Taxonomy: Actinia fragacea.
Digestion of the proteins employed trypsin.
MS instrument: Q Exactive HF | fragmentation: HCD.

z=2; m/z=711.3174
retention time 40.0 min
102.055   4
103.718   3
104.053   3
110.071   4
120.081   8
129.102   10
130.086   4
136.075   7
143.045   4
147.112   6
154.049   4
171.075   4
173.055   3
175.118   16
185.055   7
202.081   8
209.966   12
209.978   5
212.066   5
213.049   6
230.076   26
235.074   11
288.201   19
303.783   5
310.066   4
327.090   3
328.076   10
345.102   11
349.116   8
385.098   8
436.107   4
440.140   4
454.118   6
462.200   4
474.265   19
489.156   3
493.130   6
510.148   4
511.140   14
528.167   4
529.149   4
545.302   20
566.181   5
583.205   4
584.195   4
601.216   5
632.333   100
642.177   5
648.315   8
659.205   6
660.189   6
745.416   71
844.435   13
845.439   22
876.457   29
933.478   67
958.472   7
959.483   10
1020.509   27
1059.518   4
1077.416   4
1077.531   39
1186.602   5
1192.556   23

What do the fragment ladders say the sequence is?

Neutral precursor mass: 1420.620 Da, from m/z 711.3174 at charge 2+.

y ladder (C-terminus first), start = water + proton (19.018):
y1 175.118: +156.100 = R
y2 288.201: +113.083 = L/I
y 474.265: +186.064 = possibly W, or A + D, or E + G (order not shown)
y 545.302: +71.037 = A
y 632.333: +87.031 = S
y 745.416: +113.083 = L/I
y 876.457: +131.041 = M
y 933.478: +57.021 = G
y 1020.509: +87.031 = S
y 1077.531: +57.022 = G
y 1192.556: +115.025 = D
Taking the last y ion from MH+ leaves 229.07 = possibly D + N (order not shown)

b fragments, read from the N-terminus, starting with one proton (1.007):
b2 230.076: +229.069 = possibly D + N (order not shown)
b3 345.102: +115.026 = D
b5 489.156: +144.054 = possibly G + S (order not shown)

These steps get as far as (229.069 Da)DGSGMLSA(186.064 Da)LR, leaving the gaps open. Leu and Ile weigh the same, so both are written L.

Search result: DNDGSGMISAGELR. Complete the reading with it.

229.069: DN, 229.070 by calculation
186.064: GE, 186.064 by calculation
Total: 1420.625 Da calculated, 1420.620 Da from the precursor.

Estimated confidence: 0.99
Annotation:
y(1): 175.118
y(2): 288.201
y(4): 474.265
y(5): 545.302
y(6): 632.333
y(7): 745.416
y(8): 876.457
y(9): 933.478
y(10): 1020.509
y(11): 1077.531
y(12): 1192.556
b(2): 230.076
b(3): 345.102
b(5): 489.156
y(11)-H2O: 1059.518
b(2)-H2O: 212.066
b(2)-NH3: 213.049
b(3)-H2O: 327.090
b(3)-NH3: 328.076
b(4)-NH3: 385.098
b(6)-H2O: 528.167
b(6)-NH3: 529.149
b(7)-H2O: 659.205
b(7)-NH3: 660.189
a(2): 202.081
int DG: 173.055
imm E: 102.055
imm M: 104.053